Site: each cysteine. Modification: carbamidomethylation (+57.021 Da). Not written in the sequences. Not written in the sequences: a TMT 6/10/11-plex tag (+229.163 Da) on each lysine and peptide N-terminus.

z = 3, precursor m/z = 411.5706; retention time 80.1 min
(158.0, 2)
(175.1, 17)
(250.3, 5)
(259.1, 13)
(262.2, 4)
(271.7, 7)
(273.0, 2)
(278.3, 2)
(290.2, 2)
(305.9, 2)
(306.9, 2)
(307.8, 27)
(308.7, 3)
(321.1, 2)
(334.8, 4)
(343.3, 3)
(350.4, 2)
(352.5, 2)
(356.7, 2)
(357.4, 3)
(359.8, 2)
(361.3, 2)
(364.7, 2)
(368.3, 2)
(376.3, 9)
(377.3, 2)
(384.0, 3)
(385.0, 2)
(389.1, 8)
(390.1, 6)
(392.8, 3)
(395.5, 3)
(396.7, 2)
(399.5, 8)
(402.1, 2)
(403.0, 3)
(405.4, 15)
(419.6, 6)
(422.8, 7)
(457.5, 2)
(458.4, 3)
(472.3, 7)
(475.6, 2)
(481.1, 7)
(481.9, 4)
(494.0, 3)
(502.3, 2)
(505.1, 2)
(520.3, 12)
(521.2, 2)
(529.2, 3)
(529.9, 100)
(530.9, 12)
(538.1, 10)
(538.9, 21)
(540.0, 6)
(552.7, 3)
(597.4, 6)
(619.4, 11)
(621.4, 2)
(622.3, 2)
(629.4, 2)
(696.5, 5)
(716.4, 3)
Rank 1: LRDVMVDR - 0.99
Modifications: only the fixed ones
Chemical formula: C49[13C]4H94N15[15N]O15S
Theoretical neutral mass: 1231.6910 Da
Share of listed intensity explained: 48%
Bond coverage: 6 of 7
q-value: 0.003
Source protein: Tyrosine-protein kinase receptor UFO (AXL, P30530)
Residues: 526-533
What each peak is:
(158.0, 2) "unassigned"
(175.1, 17) "y(1)"
(250.3, 5) "unassigned"
(259.1, 13) "unassigned"
(262.2, 4) "unassigned"
(271.7, 7) "unassigned"
(273.0, 2) "unassigned"
(278.3, 2) "unassigned"
(290.2, 2) "y(2)"
(305.9, 2) "unassigned"
(306.9, 2) "unassigned"
(307.8, 27) "b(3)^2"
(308.7, 3) "unassigned"
(321.1, 2) "unassigned"
(334.8, 4) "unassigned"
(343.3, 3) "b(1)"
(350.4, 2) "unassigned"
(352.5, 2) "unassigned"
(356.7, 2) "unassigned"
(357.4, 3) "b(4)^2"
(359.8, 2) "unassigned"
(361.3, 2) "unassigned"
(364.7, 2) "unassigned"
(368.3, 2) "unassigned"
(376.3, 9) "unassigned"
(377.3, 2) "unassigned"
(384.0, 3) "unassigned"
(385.0, 2) "unassigned"
(389.1, 8) "y(3)"
(390.1, 6) "unassigned"
(392.8, 3) "unassigned"
(395.5, 3) "unassigned"
(396.7, 2) "unassigned"
(399.5, 8) "unassigned"
(402.1, 2) "unassigned"
(403.0, 3) "unassigned"
(405.4, 15) "unassigned"
(419.6, 6) "unassigned"
(422.8, 7) "b(5)^2"
(457.5, 2) "unassigned"
(458.4, 3) "unassigned"
(472.3, 7) "b(6)^2"
(475.6, 2) "unassigned"
(481.1, 7) "unassigned"
(481.9, 4) "unassigned"
(494.0, 3) "unassigned"
(502.3, 2) "unassigned"
(505.1, 2) "unassigned"
(520.3, 12) "y(4)"
(521.2, 2) "y(4) M+1"
(529.2, 3) "unassigned"
(529.9, 100) "b(7)^2"
(530.9, 12) "unassigned"
(538.1, 10) "unassigned"
(538.9, 21) "unassigned"
(540.0, 6) "unassigned"
(552.7, 3) "unassigned"
(597.4, 6) "b(3)-17"
(619.4, 11) "y(5)"
(621.4, 2) "unassigned"
(622.3, 2) "unassigned"
(629.4, 2) "unassigned"
(696.5, 5) "unassigned"
(716.4, 3) "unassigned"

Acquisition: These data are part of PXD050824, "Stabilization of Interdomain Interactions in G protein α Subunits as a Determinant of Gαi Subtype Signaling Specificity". Biological source: Homo sapiens. The digestion used trypsin. Fragmentation was carried out by CID, with Orbitrap Fusion as the instrument. Expect fragment mass errors of up to 0.5 m/z.